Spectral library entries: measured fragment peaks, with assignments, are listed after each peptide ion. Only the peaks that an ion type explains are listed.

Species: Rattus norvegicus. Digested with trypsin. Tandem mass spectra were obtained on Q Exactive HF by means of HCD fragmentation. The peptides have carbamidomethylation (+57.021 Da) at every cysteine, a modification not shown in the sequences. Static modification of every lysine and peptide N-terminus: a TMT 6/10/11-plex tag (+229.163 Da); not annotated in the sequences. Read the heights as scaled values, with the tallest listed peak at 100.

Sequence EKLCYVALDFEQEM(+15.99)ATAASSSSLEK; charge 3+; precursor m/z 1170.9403
230.17	16	whole tag
376.28	41	y1
505.32	28	y2
618.40	17	y3
626.36	27	b6²⁺
661.88	49	b7²⁺
705.44	25	y4
718.42	27	b8²⁺
775.94	91	b9²⁺
792.47	34	y5
849.47	24	b10²⁺
879.50	51	y6
913.99	54	b11²⁺
966.53	100	y7
978.02	43	b12²⁺
1037.57	94	y8
1042.54	67	b13²⁺
1108.61	70	y9
1116.06	35	b14²⁺
1149.60	16	prec-CH4SO³⁺
1151.58	29	b15²⁺
1193.10	17	b16-H2O²⁺
1202.11	22	b16²⁺
1209.65	59	y10
1228.62	15	b17-H2O²⁺
1251.72	23	b6
1273.14	13	b18²⁺
1280.69	35	y11
1322.76	17	b7
1363.73	14	y12-CH4SO
1427.73	13	y12
1435.84	17	b8
1550.87	22	b9
1826.99	13	b11
Estimated probability: 98%

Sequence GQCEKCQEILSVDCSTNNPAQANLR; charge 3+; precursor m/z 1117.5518
175.12	19	y1
230.17	17	whole tag
402.24	14	y3
473.28	26	y4
601.34	19	y5
675.34	14	b7²⁺
704.33	11	b4
739.86	75	b8²⁺
769.43	70	y7
796.40	89	b9²⁺
852.94	97	b10²⁺
883.47	25	y8
887.45	23	b11-H2O²⁺
896.46	59	b11²⁺
936.99	36	b12-H2O²⁺
945.99	21	b12²⁺
997.52	20	y9
1003.51	84	b13²⁺
1083.53	15	b14²⁺
1098.57	18	y10
1111.54	32	prec-H2O³⁺
1111.87	100	prec-NH3³⁺
1127.04	9	b15²⁺
1185.60	21	y11
1234.59	17	b17²⁺
1291.61	38	b18²⁺
1345.63	46	y12
1460.66	46	y13
1559.72	17	y14
1588.75	11	b24²⁺
1646.75	39	y15
1759.85	20	y16
Estimated probability: 99%